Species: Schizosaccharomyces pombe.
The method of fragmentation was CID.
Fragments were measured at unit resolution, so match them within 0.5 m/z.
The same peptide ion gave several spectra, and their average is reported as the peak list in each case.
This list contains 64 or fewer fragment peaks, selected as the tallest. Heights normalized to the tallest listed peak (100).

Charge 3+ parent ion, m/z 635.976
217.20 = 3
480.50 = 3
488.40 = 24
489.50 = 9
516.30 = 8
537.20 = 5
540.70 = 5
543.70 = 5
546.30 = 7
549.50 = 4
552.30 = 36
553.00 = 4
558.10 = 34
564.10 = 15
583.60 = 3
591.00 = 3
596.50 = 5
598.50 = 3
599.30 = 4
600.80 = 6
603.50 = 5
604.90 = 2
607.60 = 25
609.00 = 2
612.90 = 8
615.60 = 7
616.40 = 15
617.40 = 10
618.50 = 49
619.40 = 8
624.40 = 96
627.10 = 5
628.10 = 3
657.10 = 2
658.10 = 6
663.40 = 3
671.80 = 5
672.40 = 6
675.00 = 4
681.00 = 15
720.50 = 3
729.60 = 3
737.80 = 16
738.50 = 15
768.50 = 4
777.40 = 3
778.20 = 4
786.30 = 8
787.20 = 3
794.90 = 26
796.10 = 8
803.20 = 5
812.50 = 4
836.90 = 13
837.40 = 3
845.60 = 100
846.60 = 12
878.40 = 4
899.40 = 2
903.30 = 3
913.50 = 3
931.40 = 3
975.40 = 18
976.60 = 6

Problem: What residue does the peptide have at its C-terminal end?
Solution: Lysine, K.

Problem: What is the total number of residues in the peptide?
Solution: The peptide is 17 residues long.

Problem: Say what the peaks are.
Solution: 663.40 [y6], 777.40 [y7 +N], 878.40 [y8 +T], 975.40 [y9 +P], 488.40 [y9^2+], 552.30 [y10^2+ +K], 616.40 [y11^2+ +Q], 681.00 [y12^2+ +E], 737.80 [y13^2+ +N], 794.90 [y14^2+ +N], 845.60 [y15^2+ +T], 564.10 [y15^3+], 217.20 [b2 +TD], 546.30 [b5 +TNN], 803.20 [b7 +EQ], 931.40 [b8 +K], 607.60 [y11-18^2+], 558.10 [y15-18^3+], 836.90 [y15-17^2+ or y15-18^2+], 976.60 [y9 isotope]

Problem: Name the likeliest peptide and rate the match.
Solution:
#1 TDTNNEQKPTNNSTITK 99%

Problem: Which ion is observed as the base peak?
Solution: The peak at m/z 845.60 is assigned to y15^2+, which represents the last 15 residues (TNNEQKPTNNSTITK), charge 2+.

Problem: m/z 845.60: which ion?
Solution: That's y15^2+ at m/z 845.60, in other words the last 15 residues (TNNEQKPTNNSTITK), charge 2+.